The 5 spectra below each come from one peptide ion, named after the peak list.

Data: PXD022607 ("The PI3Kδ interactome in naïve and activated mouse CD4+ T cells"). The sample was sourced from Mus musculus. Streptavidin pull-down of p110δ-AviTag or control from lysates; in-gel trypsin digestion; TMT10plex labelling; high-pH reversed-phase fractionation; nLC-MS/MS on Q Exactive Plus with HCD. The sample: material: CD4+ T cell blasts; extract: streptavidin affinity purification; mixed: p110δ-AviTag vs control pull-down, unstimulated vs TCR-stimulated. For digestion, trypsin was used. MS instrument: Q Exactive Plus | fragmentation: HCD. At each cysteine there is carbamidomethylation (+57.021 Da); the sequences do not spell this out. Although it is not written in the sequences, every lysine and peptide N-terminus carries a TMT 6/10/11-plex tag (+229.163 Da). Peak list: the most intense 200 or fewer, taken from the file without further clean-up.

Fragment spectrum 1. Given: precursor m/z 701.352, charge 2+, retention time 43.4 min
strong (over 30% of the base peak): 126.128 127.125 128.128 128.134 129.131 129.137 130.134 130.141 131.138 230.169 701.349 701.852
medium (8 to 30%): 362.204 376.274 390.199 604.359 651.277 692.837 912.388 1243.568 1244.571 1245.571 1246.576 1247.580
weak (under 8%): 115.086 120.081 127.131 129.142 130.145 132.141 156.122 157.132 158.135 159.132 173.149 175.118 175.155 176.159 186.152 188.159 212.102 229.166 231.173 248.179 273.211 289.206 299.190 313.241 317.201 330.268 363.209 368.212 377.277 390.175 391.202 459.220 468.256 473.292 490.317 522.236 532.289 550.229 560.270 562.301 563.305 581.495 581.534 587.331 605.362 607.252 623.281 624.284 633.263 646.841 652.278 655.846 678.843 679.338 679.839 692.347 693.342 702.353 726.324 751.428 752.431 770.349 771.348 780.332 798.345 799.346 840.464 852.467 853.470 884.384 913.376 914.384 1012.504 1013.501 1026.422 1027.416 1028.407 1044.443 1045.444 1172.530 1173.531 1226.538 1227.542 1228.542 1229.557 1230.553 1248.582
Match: CCTFNNK
Estimated probability: 99%
What each peak is: {"701.349": "parent++", "701.852": "parent++ 13C", "128.134": "reporter ion", "230.169": "cleaved tag", "126.128": "reporter ion", "128.128": "reporter ion", "127.125": "reporter ion", "130.134": "reporter ion", "131.138": "reporter ion", "129.131": "reporter ion", "129.137": "reporter ion", "130.141": "reporter ion", "390.199": "b1", "376.274": "y1", "362.204": "a1", "604.359": "y3", "651.277": "b3", "912.388": "b5", "692.837": "parent-NH3++", "550.229": "b2", "702.353": "parent++ 13C2", "490.317": "y2", "751.428": "y4", "798.345": "b4", "623.281": "a3", "127.131": "reporter ion", "522.236": "a2", "693.342": "parent-NH3++ 13C", "231.173": "cleaved tag 13C", "1012.504": "y6", "770.349": "a4", "1026.422": "b6", "852.467": "y5", "120.081": "F immonium", "587.331": "y3-NH3", "1013.501": "y6 13C", "391.202": "b1 13C", "652.278": "b3 13C", "853.470": "y5 13C", "605.362": "y3 13C", "752.431": "y4 13C", "473.292": "y2-NH3", "130.145": "reporter ion", "633.263": "b3-H2O", "129.142": "reporter ion", "377.277": "y1 13C", "624.284": "a3 13C", "771.348": "a4 13C", "692.347": "parent-H2O++", "780.332": "b4-H2O", "132.141": "reporter ion 13C", "799.346": "b4 13C", "363.209": "a1 13C"}

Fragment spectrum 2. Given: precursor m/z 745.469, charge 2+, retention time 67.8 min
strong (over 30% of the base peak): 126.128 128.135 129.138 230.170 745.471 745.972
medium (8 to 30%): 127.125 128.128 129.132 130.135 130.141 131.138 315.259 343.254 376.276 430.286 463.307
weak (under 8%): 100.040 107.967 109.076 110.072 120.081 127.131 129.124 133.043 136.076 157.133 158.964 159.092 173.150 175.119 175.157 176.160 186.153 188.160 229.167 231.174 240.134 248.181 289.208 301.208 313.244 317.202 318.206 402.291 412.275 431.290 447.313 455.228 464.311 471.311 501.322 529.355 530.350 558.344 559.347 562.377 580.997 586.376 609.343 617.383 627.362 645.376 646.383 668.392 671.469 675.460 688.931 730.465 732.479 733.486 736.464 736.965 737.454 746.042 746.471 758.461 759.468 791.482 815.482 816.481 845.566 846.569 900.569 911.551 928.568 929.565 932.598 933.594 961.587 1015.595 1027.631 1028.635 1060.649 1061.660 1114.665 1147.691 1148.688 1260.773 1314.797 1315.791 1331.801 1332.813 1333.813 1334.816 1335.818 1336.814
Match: LSQSLGLVSK
Estimated probability: 99%
What each peak is: {"745.471": "parent++", "745.972": "parent++ 13C", "230.170": "cleaved tag", "128.135": "reporter ion", "126.128": "reporter ion", "129.138": "reporter ion", "127.125": "reporter ion", "131.138": "reporter ion", "128.128": "reporter ion", "129.132": "reporter ion", "130.135": "reporter ion", "130.141": "reporter ion", "343.254": "b1", "376.276": "y1", "463.307": "y2", "430.286": "b2", "315.259": "a1", "815.482": "b6", "732.479": "y5", "645.376": "b4", "928.568": "b7", "1147.691": "y9", "558.344": "b3", "562.377": "y3", "758.461": "b5", "932.598": "y7", "402.291": "a2", "530.350": "a3", "1027.631": "b8", "845.566": "y6", "231.174": "cleaved tag 13C", "1148.688": "y9 13C", "736.464": "parent-H2O++", "730.465": "a5", "929.565": "b7 13C", "1060.649": "y8", "127.131": "reporter ion", "900.569": "a7", "1028.635": "b8 13C", "617.383": "a4", "675.460": "y4", "816.481": "b6 13C", "746.471": "parent++ 13C2", "736.965": "parent-H2O++ 13C", "733.486": "y5 13C", "1114.665": "b9", "627.362": "b4-H2O", "759.468": "b5 13C", "1061.660": "y8 13C", "933.594": "y7 13C", "646.383": "b4 13C", "846.569": "y6 13C", "431.290": "b2 13C", "464.311": "y2 13C", "559.347": "b3 13C", "129.124": "reporter ion", "412.275": "b2-H2O"}

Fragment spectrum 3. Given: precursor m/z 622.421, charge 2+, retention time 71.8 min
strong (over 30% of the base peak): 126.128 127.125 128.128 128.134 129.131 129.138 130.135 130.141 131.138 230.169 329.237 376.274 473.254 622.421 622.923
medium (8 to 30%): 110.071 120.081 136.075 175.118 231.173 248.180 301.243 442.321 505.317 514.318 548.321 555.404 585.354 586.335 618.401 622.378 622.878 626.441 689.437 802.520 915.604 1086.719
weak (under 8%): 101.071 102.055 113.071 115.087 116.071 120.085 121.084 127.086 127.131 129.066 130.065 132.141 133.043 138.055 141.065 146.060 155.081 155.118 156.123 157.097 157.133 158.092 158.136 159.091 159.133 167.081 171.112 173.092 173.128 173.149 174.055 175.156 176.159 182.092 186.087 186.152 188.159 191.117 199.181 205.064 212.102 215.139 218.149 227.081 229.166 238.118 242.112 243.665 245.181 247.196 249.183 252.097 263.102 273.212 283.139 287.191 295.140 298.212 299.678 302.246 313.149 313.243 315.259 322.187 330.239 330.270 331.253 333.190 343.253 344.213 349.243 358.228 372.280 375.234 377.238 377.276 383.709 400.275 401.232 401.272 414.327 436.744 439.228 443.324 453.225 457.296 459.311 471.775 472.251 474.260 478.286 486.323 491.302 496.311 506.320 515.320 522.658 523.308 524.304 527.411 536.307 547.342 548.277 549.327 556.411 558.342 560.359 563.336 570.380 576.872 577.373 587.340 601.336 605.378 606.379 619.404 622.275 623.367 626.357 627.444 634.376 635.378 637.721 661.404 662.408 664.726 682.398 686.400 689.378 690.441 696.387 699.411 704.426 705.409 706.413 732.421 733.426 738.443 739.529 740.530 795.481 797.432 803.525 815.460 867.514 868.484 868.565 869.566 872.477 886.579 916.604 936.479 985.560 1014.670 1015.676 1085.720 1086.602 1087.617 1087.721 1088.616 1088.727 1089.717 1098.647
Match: VILALEK
Estimated probability: 99%
What each peak is: {"230.169": "cleaved tag", "128.134": "reporter ion", "622.421": "parent++", "131.138": "reporter ion", "129.138": "reporter ion", "128.128": "reporter ion", "129.131": "reporter ion", "130.135": "reporter ion", "127.125": "reporter ion", "622.923": "parent++ 13C", "130.141": "reporter ion", "126.128": "reporter ion", "376.274": "y1", "329.237": "b1", "442.321": "b2", "301.243": "a1", "689.437": "y4", "626.441": "b4", "505.317": "y2", "555.404": "b3", "915.604": "y6", "802.520": "y5", "618.401": "y3", "231.173": "cleaved tag 13C", "127.131": "reporter ion", "377.276": "y1 13C", "916.604": "y6 13C", "619.404": "y3 13C", "739.529": "b5", "443.324": "b2 13C", "556.411": "b3 13C", "506.320": "y2 13C", "803.525": "y5 13C", "868.565": "b6", "330.239": "b1 13C", "627.444": "b4 13C", "302.246": "a1 13C", "690.441": "y4 13C", "132.141": "reporter ion 13C", "102.055": "E immonium", "414.327": "a2", "298.212": "internal ILA", "869.566": "b6 13C", "740.530": "b5 13C", "527.411": "a3"}

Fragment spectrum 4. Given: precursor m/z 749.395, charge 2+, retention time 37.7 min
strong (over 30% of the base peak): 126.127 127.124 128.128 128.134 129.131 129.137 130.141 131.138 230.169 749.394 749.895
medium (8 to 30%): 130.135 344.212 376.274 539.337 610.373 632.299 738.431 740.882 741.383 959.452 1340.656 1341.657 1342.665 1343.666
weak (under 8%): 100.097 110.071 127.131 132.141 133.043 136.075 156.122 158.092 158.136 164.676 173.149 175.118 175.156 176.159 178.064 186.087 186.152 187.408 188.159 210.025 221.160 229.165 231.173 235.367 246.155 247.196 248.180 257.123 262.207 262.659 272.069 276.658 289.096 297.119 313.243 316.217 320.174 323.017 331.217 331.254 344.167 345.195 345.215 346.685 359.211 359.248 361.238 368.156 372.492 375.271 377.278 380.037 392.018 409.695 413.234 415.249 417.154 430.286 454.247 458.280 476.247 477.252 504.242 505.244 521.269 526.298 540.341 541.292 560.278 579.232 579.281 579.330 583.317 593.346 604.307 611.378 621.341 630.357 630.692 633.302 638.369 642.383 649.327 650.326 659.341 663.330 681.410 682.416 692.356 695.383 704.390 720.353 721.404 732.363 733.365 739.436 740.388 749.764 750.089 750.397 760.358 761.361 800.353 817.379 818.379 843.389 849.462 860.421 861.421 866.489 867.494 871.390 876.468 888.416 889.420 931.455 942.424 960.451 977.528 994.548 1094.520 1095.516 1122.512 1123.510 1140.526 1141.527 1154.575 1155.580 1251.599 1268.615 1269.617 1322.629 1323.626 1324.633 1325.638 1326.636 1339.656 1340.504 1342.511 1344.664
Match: NCQQGAAYK
Estimated probability: 99%
What each peak is: {"749.394": "parent++", "749.895": "parent++ 13C", "128.128": "reporter ion", "126.127": "reporter ion", "230.169": "cleaved tag", "128.134": "reporter ion", "127.124": "reporter ion", "129.131": "reporter ion", "131.138": "reporter ion", "130.141": "reporter ion", "129.137": "reporter ion", "130.135": "reporter ion", "344.212": "b1", "376.274": "y1", "740.882": "parent-NH3++", "738.431": "y5", "539.337": "y2", "741.383": "parent-NH3++ 13C", "610.373": "y3", "959.452": "b7", "632.299": "b3", "888.416": "b6", "504.242": "b2", "476.247": "a2", "760.358": "b4", "817.379": "b5", "860.421": "a6", "316.217": "a1", "732.363": "a4", "1122.512": "b8", "604.307": "a3", "866.489": "y6", "681.410": "y4", "750.397": "parent++ 13C2", "889.420": "b6 13C", "1154.575": "y8", "739.436": "y5 13C", "136.075": "Y immonium", "849.462": "y6-NH3", "611.378": "y3 13C", "540.341": "y2 13C", "231.173": "cleaved tag 13C", "960.451": "b7 13C", "633.302": "b3 13C", "127.131": "reporter ion", "818.379": "b5 13C", "761.361": "b4 13C", "289.096": "internal CQ", "1094.520": "a8", "861.421": "a6 13C", "1123.510": "b8 13C", "505.244": "b2 13C", "377.278": "y1 13C", "994.548": "y7", "593.346": "y3-NH3", "1155.580": "y8 13C", "740.388": "parent-H2O++", "345.215": "b1 13C", "977.528": "y7-NH3", "931.455": "a7", "721.404": "y5-NH3", "867.494": "y6 13C", "1095.516": "a8 13C", "942.424": "b7-NH3", "733.365": "a4 13C", "682.416": "y4 13C", "871.390": "b6-NH3", "800.353": "b5-NH3", "132.141": "reporter ion 13C", "158.092": "internal QG-CO", "257.123": "internal QQ", "186.087": "internal QG", "477.252": "a2 13C", "417.154": "internal CQQ", "133.043": "C(cam) immonium", "359.248": "y1-NH3"}

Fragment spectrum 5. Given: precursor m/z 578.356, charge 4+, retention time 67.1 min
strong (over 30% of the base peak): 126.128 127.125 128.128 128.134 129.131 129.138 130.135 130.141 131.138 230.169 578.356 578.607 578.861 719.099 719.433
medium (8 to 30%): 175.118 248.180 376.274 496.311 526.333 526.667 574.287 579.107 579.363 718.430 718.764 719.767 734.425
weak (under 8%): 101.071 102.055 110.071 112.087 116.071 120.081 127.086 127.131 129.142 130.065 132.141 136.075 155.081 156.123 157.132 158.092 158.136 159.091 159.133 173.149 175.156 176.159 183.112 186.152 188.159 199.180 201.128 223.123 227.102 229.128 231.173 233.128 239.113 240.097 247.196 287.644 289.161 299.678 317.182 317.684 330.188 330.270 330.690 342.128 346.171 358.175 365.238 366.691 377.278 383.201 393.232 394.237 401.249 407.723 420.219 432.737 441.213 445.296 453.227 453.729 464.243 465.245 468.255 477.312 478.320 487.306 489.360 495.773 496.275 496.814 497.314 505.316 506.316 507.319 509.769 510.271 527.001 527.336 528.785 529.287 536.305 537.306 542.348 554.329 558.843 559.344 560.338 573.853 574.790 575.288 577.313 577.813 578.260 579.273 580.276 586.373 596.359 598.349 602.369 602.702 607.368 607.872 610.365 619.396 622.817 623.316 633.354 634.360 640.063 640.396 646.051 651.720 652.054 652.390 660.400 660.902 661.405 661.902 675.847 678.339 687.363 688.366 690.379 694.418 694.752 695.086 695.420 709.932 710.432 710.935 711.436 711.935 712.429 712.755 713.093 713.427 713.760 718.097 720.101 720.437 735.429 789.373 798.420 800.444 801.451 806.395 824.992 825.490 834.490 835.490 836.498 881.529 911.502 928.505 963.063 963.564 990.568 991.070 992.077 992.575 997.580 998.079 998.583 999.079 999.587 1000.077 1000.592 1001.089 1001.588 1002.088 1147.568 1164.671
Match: YILDKIDKEEK
Estimated probability: 99%
What each peak is: {"578.607": "parent++++ 13C", "578.356": "parent++++", "128.134": "reporter ion", "578.861": "parent++++ 13C2", "127.125": "reporter ion", "128.128": "reporter ion", "230.169": "cleaved tag", "126.128": "reporter ion", "129.131": "reporter ion", "131.138": "reporter ion", "129.138": "reporter ion", "130.141": "reporter ion", "130.135": "reporter ion", "579.107": "parent++++ 13C3", "376.274": "y1", "526.333": "y7+++", "526.667": "y7+++ 13C", "496.311": "y4++", "734.425": "b4", "393.232": "b1", "660.400": "b7++", "496.814": "y4++ 13C", "136.075": "Y immonium", "660.902": "b7++ 13C", "506.316": "b2", "127.131": "reporter ion", "231.173": "cleaved tag 13C", "527.001": "y7+++ 13C2", "634.360": "y3", "735.429": "b4 13C", "602.702": "b9+++", "365.238": "a1", "640.396": "y10+++ 13C", "505.316": "y2", "640.063": "y10+++", "377.278": "y1 13C", "102.055": "E immonium", "586.373": "internal LDK", "602.369": "y9+++", "487.306": "y2-H2O", "573.853": "parent-H2O++++", "619.396": "b3", "610.365": "y6++", "394.237": "b1 13C", "527.336": "y7+++ 13C3", "661.405": "b7++ 13C2", "661.902": "b7++ 13C3", "129.142": "reporter ion", "497.314": "y4++ 13C2", "507.319": "b2 13C", "132.141": "reporter ion 13C"}